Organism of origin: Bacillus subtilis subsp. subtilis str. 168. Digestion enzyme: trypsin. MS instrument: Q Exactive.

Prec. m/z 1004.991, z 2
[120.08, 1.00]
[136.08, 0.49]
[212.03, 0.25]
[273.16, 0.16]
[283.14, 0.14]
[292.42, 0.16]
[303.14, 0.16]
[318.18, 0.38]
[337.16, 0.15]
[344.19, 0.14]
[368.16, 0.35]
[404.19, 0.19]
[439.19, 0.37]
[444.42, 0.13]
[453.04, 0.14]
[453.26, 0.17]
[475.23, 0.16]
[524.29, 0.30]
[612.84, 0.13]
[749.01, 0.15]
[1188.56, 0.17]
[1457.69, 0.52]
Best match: LGFYAPTAGQEASQIATHF (prob. 0.90)
Modifications: none
Share of listed intensity explained: 65%
Precursor neutral mass: 2007.967 Da
Specificity: one end was not made by the enzyme
Fragment ions: y2 +HF = 303.14 | y3 +T = 404.19 | y4 +A = 475.23 | y11 = 1188.56 | y14 +PTA = 1457.69 | b3 +LGF = 318.18 | internal-GFY = 368.16 | internal-GFYA = 439.19 | imm F = 120.08 | imm Y = 136.08